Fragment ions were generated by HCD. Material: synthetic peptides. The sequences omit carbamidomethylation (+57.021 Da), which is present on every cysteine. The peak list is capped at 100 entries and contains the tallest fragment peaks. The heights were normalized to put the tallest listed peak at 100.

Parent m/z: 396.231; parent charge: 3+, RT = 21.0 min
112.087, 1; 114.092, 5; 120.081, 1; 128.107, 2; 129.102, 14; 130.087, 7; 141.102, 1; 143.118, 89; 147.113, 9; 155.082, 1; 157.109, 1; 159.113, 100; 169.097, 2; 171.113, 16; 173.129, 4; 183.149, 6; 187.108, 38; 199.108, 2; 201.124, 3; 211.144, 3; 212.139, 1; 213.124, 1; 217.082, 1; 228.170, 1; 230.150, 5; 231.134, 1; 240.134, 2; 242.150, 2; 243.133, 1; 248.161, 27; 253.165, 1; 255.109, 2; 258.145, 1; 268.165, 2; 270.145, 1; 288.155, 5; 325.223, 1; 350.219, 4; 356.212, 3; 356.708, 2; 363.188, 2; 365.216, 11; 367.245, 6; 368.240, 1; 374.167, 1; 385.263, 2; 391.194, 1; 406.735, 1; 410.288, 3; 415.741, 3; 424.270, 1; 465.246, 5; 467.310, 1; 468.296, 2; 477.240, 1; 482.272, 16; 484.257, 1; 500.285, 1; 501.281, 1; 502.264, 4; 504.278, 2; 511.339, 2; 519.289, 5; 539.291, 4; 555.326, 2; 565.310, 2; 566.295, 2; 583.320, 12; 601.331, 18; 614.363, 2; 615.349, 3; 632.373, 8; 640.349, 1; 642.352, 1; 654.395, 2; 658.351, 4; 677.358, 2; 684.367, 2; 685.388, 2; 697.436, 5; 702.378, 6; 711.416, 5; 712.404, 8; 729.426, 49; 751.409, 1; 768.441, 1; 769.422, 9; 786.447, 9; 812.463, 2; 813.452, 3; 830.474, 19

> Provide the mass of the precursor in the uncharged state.
Mass (neutral) 1185.671 Da, computed as (m/z − 1.00728) × 3.

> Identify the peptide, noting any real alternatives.
AVSVTPIRDTK
Match confidence: 99%

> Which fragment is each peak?
147.113 -> y1, 248.161 -> y2, 363.188 -> y3, 519.289 -> y4, 632.373 -> y5, 729.426 -> y6, 365.216 -> y6(2+), 830.474 -> y7, 415.741 -> y7(2+), 171.113 -> b2, 258.145 -> b3, 129.102 -> y1-18, 130.087 -> y1-17, 231.134 -> y2-17, 501.281 -> y4-18, 502.264 -> y4-17, 614.363 -> y5-18, 615.349 -> y5-17, 711.416 -> y6-18, 712.404 -> y6-17, 356.212 -> y6-18(2+), 812.463 -> y7-18, 813.452 -> y7-17, 406.735 -> y7-18(2+), 240.134 -> b3-18, 143.118 -> a2, 230.150 -> a3, 159.113 -> int VS-28, 169.097 -> int VS-18, 173.129 -> int VT-28, 183.149 -> int PI-28, 187.108 -> int VS, 199.108 -> int TP, 201.124 -> int VT, 211.144 -> int PI, 217.082 -> int DT, 270.145 -> int SVT-18, 288.155 -> int SVT, 367.245 -> int PIR, 468.296 -> int TPIR, 482.272 -> int PIRD, 583.320 -> int PIRDT, 112.087 -> imm. R-17

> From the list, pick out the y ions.
y1, y2, y3, y4, y5, y6 and y7.

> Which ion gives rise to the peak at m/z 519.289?
The signal at m/z 519.289 is annotated y4: the last 4 residues (RDTK), charge 1+.